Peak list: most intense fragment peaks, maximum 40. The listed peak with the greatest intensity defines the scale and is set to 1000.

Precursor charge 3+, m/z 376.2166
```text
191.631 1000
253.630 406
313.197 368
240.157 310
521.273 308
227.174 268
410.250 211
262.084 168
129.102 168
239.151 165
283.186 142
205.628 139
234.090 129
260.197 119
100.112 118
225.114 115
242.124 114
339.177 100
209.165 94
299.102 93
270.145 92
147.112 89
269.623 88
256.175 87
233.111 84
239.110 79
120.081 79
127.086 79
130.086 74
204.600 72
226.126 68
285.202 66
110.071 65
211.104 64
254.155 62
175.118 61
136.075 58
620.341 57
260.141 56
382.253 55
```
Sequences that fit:
1. VRGPPVSC(pam)IK, 75%
2. something unlisted, 25%
Interpreted peaks: 120.08 -> b2-NH3 2+ | 129.10 -> y1-H2O | 130.09 -> y1-NH3 | 147.11 -> y1 | 205.63 -> b4 2+ | 239.15 -> b2-NH3 | 254.16 -> b5 2+ | 256.18 -> b2 | 260.20 -> y2 | 285.20 -> a3 | 313.20 -> b3 | 382.25 -> a4 | 410.25 -> b4 | 521.27 -> y4 | 620.34 -> y5

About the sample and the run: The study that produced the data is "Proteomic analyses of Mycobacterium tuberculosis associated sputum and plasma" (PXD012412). The study's record names Mycobacterium tuberculosis and Homo sapiens. Sample conditions: extract: FASP tryptic digest. Digestion: trypsin. Which instrument and fragmentation? Q Exactive and HCD.